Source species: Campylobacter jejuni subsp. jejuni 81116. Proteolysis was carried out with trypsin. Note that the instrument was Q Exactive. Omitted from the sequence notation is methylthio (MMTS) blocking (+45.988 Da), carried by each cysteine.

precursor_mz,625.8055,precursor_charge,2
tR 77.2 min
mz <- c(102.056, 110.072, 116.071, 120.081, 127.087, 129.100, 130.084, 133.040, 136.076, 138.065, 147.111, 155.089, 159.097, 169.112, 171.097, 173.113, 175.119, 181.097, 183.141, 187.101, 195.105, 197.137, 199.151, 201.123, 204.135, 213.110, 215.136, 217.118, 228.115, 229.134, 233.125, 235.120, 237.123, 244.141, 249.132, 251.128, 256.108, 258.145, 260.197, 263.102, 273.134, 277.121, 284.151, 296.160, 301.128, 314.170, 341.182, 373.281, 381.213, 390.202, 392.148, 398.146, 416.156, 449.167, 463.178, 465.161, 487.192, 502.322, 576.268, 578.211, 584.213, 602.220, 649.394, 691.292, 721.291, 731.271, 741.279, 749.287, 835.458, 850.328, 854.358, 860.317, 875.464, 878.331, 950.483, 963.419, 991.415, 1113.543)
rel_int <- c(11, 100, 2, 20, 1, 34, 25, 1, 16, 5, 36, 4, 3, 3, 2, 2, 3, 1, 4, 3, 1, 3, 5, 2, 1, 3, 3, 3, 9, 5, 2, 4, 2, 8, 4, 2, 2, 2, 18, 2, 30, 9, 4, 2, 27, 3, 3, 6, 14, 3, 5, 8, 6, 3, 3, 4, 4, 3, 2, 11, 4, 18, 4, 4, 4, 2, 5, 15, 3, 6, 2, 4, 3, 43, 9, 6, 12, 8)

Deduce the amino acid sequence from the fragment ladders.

The precursor m/z of 625.8055 at charge 2+ translates to a neutral mass of 1249.596 Da.

Series: y; read from: C-terminus; start: water plus a proton (19.018):
y1 147.111: +128.093 = K
y2 260.197: +113.086 = L/I
y3 373.281: +113.084 = L/I
y4 502.322: +129.041 = E
y5 649.394: +147.072 = F
y? 835.458: +186.064 = a gap that fits W, or A + D, or E + G (order open)
y? 950.483: +115.025 = D
y? 1113.543: +163.060 = Y
Between the last y ion and the whole peptide (MH+): 137.06 = H

Start at 1.007 (a proton) and follow the b series from the N-terminus:
b2 301.128: +300.121 = a gap that fits H + Y, or N + W (order open)
b3 416.156: +115.028 = D
b4 487.192: +71.036 = A
b5 602.220: +115.028 = D
b6 749.287: +147.067 = F
b7 878.331: +129.044 = E
b8 991.415: +113.084 = L/I
Remainder from the last b ion to MH+ minus water: 241.18 = a gap that fits K + L/I (order open)

Match: HYDADFEIIK, calculated mass 1249.598 Da. Telling L from I takes more than these masses.

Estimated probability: 0.99
Fragment matches: [(102.056, "Imm-E"), (110.072, "Imm-H"), (120.081, "Imm-F"), (136.076, "Imm-Y"), (147.111, "y1"), (260.197, "y2"), (263.102, "DF internal"), (273.134, "a2"), (301.128, "b2"), (373.281, "y3"), (390.202, "FEI internal"), (398.146, "b3-H2O"), (416.156, "b3"), (449.167, "DADF internal"), (465.161, "YDAD internal"), (487.192, "b4"), (502.322, "y4"), (584.213, "b5-H2O"), (602.220, "b5"), (649.394, "y5"), (721.291, "a6"), (731.271, "b6-H2O"), (749.287, "b6"), (835.458, "y7"), (860.317, "b7-H2O"), (878.331, "b7"), (950.483, "y8"), (963.419, "a8"), (991.415, "b8"), (1113.543, "y9")]